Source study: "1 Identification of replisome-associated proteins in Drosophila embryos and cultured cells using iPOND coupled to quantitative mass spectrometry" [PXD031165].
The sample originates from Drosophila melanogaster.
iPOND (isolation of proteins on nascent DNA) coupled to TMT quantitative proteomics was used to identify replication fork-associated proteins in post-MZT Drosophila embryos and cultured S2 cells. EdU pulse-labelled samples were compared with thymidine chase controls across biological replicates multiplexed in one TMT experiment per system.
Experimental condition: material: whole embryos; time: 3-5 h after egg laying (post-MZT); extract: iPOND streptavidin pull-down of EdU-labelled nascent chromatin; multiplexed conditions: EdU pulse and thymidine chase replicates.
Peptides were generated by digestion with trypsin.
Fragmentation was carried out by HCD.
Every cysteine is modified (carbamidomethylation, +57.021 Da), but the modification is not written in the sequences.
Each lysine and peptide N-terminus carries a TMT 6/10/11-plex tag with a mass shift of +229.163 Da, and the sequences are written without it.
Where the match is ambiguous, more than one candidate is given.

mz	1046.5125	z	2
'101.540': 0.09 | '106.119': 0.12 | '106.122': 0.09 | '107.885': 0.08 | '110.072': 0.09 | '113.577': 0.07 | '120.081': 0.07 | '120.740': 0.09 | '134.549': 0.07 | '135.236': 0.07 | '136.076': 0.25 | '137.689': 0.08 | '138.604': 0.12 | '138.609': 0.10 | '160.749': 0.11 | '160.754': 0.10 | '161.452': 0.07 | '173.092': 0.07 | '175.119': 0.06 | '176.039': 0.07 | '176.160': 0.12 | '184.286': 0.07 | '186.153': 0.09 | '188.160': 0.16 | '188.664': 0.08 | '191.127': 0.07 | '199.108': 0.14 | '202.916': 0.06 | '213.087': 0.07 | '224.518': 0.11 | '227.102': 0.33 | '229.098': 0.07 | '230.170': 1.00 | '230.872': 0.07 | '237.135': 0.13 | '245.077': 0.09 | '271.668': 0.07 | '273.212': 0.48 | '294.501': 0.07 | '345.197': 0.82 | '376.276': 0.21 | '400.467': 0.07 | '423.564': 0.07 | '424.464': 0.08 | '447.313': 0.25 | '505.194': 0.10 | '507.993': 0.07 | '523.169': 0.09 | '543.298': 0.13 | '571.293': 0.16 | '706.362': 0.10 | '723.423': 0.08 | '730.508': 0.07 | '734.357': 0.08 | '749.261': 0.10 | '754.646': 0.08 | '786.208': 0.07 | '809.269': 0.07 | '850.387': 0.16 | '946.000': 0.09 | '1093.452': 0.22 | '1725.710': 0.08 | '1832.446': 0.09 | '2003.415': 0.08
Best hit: DPEYDEDYIFEAK
Reliability: 0.99
Modified residues: only the fixed ones; Monoisotopic mass: 2091.0090 Da; Mass error: +0.7 ppm; Matched intensity: 43%; Backbone bonds with an ion: 7 of 12; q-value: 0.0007; From protein: 5'-3' exoribonuclease 2 homolog (Rat1, Q9VM71); Organism: Drosophila melanogaster; Measured neutral mass: 2091.010 Da; Stretches of unproven order: P2-E3, D5-D7, Y8-I9, F10-E11
Assignments: Imm-F = 120.081, Imm-Y = 136.076, cleaved tag = 230.170, b1 = 345.197, y1 = 376.276, y2 = 447.313, PEYD internal = 505.194, YDED internal = 523.169, a3 = 543.298, b3 = 571.293, a4 = 706.362, y4 = 723.423, b4 = 734.357, PEYDED internal = 749.261, b7 = 1093.452